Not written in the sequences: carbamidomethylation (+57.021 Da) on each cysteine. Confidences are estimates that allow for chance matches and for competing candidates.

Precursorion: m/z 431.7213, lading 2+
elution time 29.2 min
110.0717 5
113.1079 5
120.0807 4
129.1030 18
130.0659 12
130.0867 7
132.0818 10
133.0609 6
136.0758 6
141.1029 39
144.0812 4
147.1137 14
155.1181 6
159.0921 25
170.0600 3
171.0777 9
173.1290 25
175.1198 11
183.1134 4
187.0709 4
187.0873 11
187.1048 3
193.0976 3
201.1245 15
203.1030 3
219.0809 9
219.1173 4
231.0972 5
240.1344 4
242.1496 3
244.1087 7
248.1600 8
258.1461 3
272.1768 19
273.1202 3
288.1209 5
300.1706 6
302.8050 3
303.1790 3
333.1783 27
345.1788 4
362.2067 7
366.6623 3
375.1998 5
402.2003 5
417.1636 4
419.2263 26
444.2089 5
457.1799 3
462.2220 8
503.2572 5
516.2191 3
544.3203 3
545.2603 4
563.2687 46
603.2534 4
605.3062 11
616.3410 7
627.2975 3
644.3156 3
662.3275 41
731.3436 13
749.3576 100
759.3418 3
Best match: LWTEGEK, 0.99
Modifications: none | Elemental formula: C39H59N9O13 | Theoretical neutral mass: 861.4232 Da | Precursor error: +5.6 ppm | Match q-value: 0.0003 | Neutral mass: 861.428 Da
Peak annotations:
749.3576  y6
563.2687  y5
333.1783  y3
159.0921  imm W
272.1768  a2
129.1030  y1-H2O
147.1137  y1
731.3436  y6-H2O
462.2220  y4
130.0867  y1-NH3
300.1706  b2
231.0972  int(TE)
288.1209  int(TEG)
444.2089  y4-H2O
545.2603  y5-H2O
187.0709  int(EG)
417.1636  int(TEGE)
366.6623  y6-NH3++
258.1461  y2-H2O
203.1030  int(TE-CO)

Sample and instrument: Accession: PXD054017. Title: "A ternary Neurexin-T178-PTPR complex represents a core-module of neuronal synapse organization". Organisms in this study: Mus musculus and Rattus norvegicus. The proteins had been digested by trypsin. The method of fragmentation was HCD.